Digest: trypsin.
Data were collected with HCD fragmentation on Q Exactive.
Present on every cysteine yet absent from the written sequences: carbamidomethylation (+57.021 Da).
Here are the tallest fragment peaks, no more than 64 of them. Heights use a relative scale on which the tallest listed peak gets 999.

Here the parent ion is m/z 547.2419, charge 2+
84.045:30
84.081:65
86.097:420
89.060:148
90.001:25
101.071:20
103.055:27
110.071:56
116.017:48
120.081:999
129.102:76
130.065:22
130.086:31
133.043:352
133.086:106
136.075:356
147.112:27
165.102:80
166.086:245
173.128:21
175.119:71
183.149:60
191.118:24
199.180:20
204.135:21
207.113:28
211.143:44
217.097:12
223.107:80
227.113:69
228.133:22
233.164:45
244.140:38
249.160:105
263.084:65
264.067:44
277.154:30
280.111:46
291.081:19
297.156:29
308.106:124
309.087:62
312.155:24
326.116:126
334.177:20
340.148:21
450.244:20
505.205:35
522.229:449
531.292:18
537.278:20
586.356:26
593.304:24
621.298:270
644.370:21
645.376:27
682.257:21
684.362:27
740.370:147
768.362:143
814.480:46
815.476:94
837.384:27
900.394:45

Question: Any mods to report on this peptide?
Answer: No modification to report.

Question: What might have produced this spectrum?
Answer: SRYDVFCF
Confidence: secure
Alternatives: none found

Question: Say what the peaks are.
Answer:
- 120.081: F immonium
- 522.229: b4
- 136.075: Y immonium
- 133.043: C(cam) immonium
- 621.298: b5
- 166.086: y1
- 740.370: a6
- 768.362: b6
- 326.116: y2
- 308.106: y2-H2O
- 227.113: b2-NH3
- 244.140: b2
- 505.205: b4-NH3
- 593.304: a5

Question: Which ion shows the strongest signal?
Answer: m/z 120.081 is F immonium: the immonium ion of phenylalanine.

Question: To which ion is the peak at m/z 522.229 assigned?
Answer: That peak, m/z 522.229, is b4: the first 4 residues (SRYD), charge 1+.

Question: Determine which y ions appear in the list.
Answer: y1 and y2.

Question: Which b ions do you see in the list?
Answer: b2, b4, b5 and b6.